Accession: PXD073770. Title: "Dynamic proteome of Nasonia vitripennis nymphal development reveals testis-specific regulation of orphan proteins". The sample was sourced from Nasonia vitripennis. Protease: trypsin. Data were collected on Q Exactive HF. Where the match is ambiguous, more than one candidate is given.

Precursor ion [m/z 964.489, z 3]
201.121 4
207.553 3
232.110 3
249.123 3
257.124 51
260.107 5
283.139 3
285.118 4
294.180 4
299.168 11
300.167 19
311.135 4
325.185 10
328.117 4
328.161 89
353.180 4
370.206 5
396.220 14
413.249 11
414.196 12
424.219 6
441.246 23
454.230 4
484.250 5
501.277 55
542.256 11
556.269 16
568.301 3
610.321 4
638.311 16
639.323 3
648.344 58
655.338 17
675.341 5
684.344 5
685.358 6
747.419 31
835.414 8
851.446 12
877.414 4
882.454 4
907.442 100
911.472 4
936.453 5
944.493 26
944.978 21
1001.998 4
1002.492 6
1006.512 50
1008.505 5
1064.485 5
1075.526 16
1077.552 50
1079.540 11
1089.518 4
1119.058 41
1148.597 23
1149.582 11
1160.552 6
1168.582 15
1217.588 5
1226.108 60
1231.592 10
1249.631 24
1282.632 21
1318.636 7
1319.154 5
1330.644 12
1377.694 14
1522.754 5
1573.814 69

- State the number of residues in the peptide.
  28 amino acid residues.

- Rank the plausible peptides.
  AANAIDVSFDGEKPVQTAAVC(+57.02)VFPASAR (prob. 90%)

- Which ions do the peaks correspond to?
  232.110 VC(+57.02)-CO internal | 257.124 b3 | 260.107 VC(+57.02) internal | 299.168 NAI internal | 300.167 a4 | 311.135 b4-NH3 | 325.185 PVQ internal | 328.161 b4 | 370.206 ANAI internal | 413.249 a5 | 414.196 NAID internal | 424.219 b5-NH3 | 441.246 b5 | 454.230 y8 2+ | 484.250 y5-NH3 | 501.277 y5 | 556.269 b6 | 638.311 b7-NH3 | 648.344 y6 | 655.338 b7 | 747.419 y7 | 851.446 y16 2+ | 907.442 y8 | 944.493 y18 2+ | 1001.998 y19 2+ | 1002.492 y19 2+ iso1 | 1006.512 y9 | 1064.485 b21-NH3 2+ | 1075.526 y20 2+ | 1077.552 y10 | 1119.058 y21 2+ | 1148.597 y11 | 1168.582 y22 2+ | 1217.588 y23-NH3 2+ | 1226.108 y23 2+ | 1249.631 y12 | 1282.632 y24 2+ | 1318.636 b13 | 1377.694 y13 | 1573.814 y15

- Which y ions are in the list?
  y5, y6, y7, y8, y9, y10, y11, y12, y13, y15, y16, y18, y19, y20, y21, y22, y23 and y24.

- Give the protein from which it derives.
  deoxyribose-phosphate aldolase (100113522, A0A7M7LR85), residues 76 to 103.

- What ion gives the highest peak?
  Ion: y8. m/z: 907.442. Corresponds to the last 8 residues (CVFPASAR), charge 1+.